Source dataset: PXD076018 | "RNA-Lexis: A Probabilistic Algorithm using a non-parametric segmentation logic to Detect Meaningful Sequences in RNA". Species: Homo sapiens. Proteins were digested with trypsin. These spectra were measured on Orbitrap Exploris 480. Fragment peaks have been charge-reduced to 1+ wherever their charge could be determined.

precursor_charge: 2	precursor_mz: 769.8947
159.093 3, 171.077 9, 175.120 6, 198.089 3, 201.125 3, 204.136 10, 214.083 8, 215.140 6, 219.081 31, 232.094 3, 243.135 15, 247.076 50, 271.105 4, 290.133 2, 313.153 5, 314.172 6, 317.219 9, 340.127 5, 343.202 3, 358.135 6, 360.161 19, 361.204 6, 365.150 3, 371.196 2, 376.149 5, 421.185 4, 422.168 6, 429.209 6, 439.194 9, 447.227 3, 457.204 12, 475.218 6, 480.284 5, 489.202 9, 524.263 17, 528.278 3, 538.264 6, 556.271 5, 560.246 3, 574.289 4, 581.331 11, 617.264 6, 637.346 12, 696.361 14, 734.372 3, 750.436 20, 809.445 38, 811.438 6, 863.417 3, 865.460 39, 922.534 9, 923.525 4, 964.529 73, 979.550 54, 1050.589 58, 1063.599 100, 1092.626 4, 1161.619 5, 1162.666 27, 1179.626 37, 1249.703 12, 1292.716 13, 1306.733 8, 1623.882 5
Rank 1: DMLEAGILDTYLGK [secure, 99%]
Mods: none
Formula: C68H111N15O23S
Calculated mass: 1537.7698 Da
Precursor error: +3.3 ppm
Share of listed intensity explained: 47%
Backbone bonds with an ion: 11 of 13
Taxon: Homo sapiens
Measured neutral mass: 1537.775 Da
Residues whose order the peaks leave open: D1-M2, G13-K14
Annotation: [(204.136, "y2"), (317.219, "y3"), (480.284, "y4"), (581.331, "y5"), (696.361, "y6"), (809.445, "y7"), (922.534, "y8"), (979.550, "y9"), (1050.589, "y10"), (1179.626, "y11"), (1292.716, "y12"), (247.076, "b2"), (360.161, "b3"), (489.202, "b4"), (560.246, "b5"), (617.264, "b6"), (1161.619, "y11-H2O"), (219.081, "a2"), (215.140, "int LE-CO"), (243.135, "int LE"), (314.172, "int LEA"), (371.196, "int LEAG")]